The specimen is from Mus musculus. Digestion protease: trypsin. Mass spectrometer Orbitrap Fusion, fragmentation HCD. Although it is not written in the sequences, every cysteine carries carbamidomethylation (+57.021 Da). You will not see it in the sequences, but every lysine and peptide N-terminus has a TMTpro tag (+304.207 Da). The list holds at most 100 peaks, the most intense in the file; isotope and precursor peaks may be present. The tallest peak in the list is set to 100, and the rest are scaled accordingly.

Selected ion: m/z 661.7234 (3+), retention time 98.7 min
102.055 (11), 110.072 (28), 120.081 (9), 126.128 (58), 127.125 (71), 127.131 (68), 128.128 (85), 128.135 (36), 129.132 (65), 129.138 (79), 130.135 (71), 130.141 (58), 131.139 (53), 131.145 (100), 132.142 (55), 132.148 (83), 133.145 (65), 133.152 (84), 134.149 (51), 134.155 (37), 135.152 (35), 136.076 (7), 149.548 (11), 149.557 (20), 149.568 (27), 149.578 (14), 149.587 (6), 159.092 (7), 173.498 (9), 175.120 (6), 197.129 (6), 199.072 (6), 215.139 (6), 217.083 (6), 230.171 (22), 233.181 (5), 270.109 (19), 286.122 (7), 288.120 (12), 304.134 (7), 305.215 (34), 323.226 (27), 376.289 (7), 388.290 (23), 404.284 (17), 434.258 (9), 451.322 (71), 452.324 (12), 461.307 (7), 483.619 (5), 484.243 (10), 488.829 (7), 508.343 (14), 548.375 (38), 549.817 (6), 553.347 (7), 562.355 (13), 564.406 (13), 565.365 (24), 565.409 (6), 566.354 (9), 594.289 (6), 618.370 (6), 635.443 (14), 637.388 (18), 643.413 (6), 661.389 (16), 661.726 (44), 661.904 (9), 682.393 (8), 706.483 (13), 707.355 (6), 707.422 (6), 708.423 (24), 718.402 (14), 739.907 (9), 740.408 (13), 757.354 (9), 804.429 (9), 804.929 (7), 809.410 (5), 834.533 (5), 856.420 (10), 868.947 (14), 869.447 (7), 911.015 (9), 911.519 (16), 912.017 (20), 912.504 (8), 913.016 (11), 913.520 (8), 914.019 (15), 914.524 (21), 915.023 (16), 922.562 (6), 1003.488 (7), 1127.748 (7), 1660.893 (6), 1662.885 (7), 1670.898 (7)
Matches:
#1 ECYVFKPK (99%)
Modifications: only the fixed ones
Elemental formula: C74[13C]21H150N14[15N]6O22S
Theoretical neutral mass: 1982.1481 Da
Matched intensity: 65%
Bond coverage: 7 of 7
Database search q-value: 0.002
Protein match: Cytosolic phospholipase A2 (Pla2g4a, P47713)
Position in protein: 618-625
Taxon: Mus musculus
Neutral mass: 1982.148 Da
Peak labels: immonium E at 102.055; immonium F at 120.081; tag reporter at 126.128; tag reporter at 127.125; tag reporter at 127.131; tag reporter at 128.128; tag reporter at 128.135; tag reporter at 129.132; tag reporter at 129.138; tag reporter at 130.135; tag reporter at 130.141; tag reporter at 131.139; tag reporter at 131.145; tag reporter at 132.142; tag reporter at 132.148; tag reporter at 133.145; tag reporter at 133.152; tag reporter at 134.149; tag reporter at 134.155; tag reporter at 135.152; immonium Y at 136.076; intact tag at 305.215; b1 at 434.258; y1 at 451.322; y1 isotope at 452.324; y2 at 548.375; b2 at 594.289; precursor(3+) at 661.726; b6(2+) at 718.402; b3 at 757.354; b4 at 856.420; b5 at 1003.488; y4 at 1127.748